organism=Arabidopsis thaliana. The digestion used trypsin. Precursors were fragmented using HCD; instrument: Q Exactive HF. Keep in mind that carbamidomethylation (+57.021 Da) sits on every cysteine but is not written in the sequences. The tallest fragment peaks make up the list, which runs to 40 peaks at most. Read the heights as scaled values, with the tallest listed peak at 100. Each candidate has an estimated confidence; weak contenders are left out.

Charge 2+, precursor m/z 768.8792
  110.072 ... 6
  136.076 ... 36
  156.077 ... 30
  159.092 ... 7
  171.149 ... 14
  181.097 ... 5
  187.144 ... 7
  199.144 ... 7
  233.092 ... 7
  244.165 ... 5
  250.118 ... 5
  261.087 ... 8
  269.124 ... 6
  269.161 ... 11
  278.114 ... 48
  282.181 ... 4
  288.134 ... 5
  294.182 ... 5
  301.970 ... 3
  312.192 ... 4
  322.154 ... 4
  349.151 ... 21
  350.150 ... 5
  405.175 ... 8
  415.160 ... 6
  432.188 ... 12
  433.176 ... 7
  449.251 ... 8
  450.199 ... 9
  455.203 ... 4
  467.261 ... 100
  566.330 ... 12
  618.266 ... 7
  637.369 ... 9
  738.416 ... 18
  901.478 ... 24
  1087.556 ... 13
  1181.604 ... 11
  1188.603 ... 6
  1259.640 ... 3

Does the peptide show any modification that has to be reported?
Negative.

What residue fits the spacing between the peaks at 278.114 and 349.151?
The peaks are 71.037 apart, matching alanine (A) with residue mass 71.037.

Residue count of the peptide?
It contains 13 residues.

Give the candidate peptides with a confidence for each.
- YNATWYTAVPTIH 99%

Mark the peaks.
- y4, 467.261
- b2, 278.114
- imm(Y), 136.076
- y1, 156.077
- y8, 901.478
- b3, 349.151
- y7, 738.416
- y9, 1087.556
- y5, 566.330
- b4-H2O, 432.188
- y2, 269.161
- b4, 450.199
- y6, 637.369
- y4-H2O, 449.251
- b2-NH3, 261.087
- b5-H2O, 618.266
- imm(W), 159.092
- b4-NH3, 433.176
- imm(H), 110.072
- y10, 1188.603
- PTI-H2O internal, 294.182
- TW internal, 288.134
- a2, 250.118
- WY internal, 350.150
- PTI internal, 312.192
- WY-CO internal, 322.154
- y11, 1259.640

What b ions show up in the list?
b2, b3 and b4.